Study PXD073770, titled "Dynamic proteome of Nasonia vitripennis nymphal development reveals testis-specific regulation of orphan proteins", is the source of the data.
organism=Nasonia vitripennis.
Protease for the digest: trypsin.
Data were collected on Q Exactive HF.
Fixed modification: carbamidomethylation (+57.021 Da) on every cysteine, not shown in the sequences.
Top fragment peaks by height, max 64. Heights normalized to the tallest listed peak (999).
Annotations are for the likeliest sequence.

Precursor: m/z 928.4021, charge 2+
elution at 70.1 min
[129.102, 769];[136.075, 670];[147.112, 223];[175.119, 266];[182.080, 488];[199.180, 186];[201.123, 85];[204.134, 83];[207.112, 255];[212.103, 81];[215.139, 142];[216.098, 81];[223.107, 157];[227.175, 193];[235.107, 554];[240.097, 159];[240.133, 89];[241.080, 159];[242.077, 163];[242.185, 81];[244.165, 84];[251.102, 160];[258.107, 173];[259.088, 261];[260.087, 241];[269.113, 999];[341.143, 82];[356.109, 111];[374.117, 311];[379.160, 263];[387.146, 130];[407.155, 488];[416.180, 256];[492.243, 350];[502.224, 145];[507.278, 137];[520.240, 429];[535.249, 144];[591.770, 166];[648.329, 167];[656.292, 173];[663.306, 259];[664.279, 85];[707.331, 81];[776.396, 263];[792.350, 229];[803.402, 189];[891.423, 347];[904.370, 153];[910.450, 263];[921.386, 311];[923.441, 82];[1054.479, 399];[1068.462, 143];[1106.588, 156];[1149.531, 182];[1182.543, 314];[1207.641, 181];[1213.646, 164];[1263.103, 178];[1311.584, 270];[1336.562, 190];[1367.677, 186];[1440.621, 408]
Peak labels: 182.080: y1+ +Y | 269.113: y2+ +S | 416.180: y3+ +F | 1336.562: y10+ | 260.087: b3+ +GSD | 407.155: b4+ +F | 520.240: b5+ +I | 648.329: b6+ +K | 776.396: b7+ +Q | 891.423: b8+ +D | 1054.479: b9+ +Y | 1182.543: b10+ +Q | 591.770: b10++ | 1311.584: b11+ +E | 656.292: b11++ | 1440.621: b12+ +E | 251.102: y2-H2O+ | 242.077: b3-H2O+ | 502.224: b5-H2O+ | 379.160: a4+ | 492.243: a5+ | 207.112: int FS-CO | 235.107: int FS | 240.097: int QE-H2O | 242.185: int IK | 258.107: int QE | 535.249: int KQDY | 136.075: imm(Y)
Matches: {"GSDFIKQDYQEEFSY": "99%"}
Molecular formula: C84H114N18O30 | Theoretical neutral mass: 1854.7948 Da | Protein's organism: Nasonia vitripennis | Precursor neutral mass: 1854.790 Da